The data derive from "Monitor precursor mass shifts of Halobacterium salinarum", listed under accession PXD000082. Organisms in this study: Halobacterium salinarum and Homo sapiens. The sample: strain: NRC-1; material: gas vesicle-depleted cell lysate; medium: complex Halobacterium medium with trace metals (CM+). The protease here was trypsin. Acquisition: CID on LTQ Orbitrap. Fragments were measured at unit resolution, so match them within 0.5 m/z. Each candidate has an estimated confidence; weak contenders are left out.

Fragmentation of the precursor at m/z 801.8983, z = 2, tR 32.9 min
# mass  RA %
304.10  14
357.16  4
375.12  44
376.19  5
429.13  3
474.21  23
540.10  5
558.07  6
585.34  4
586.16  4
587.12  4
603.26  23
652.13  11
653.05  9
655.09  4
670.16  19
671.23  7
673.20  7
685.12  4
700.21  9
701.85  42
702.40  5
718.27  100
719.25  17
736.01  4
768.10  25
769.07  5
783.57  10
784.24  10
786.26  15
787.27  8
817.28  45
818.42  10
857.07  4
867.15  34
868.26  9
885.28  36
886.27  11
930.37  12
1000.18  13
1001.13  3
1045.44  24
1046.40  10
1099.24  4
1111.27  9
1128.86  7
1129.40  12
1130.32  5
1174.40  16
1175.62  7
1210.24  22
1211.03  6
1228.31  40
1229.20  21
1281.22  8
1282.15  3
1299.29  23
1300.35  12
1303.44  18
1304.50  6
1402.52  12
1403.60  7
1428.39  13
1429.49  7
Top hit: TVVEEDLVDEVAER - 0.99
Formula: C67H111N17O28
Theoretical neutral mass: 1601.7784 Da
Mass error: +2.2 ppm
Explained intensity: 77%
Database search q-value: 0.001
Protein match: Vng6085h (VNG_6085H, O54533)
Taxon: Halobacterium salinarum
Order taken from the database: T1-V2
What each peak is: 718.27 y6, 817.28 y7, 375.12 y3, 701.85 y12^2, 1228.31 b11, 885.28 b8, 1045.44 y9, 474.21 y4, 603.26 y5, 1299.29 b12, 1229.20 b11 isotope, 1303.44 y11, 719.25 y6 isotope, 1174.40 y10, 786.26 b7, 304.10 y2, 1428.39 b13, 1000.18 b9, 930.37 y8, 1300.35 b12 isotope, 1402.52 y12, 1129.40 b10, 652.13 y11^2, 886.27 b8 isotope, 818.42 y7 isotope, 1046.40 y9 isotope, 1111.27 b10-18, 700.21 y6-18, 787.27 b7 isotope, 1429.49 b13 isotope, 1403.60 y12 isotope, 673.20 b6, 558.07 b5, 1304.50 y11 isotope, 1130.32 b10 isotope, 540.10 b5-18, 376.19 y3 isotope, 655.09 b6-18, 586.16 y5-17, 357.16 y3-18, 1001.13 b9 isotope, 429.13 b4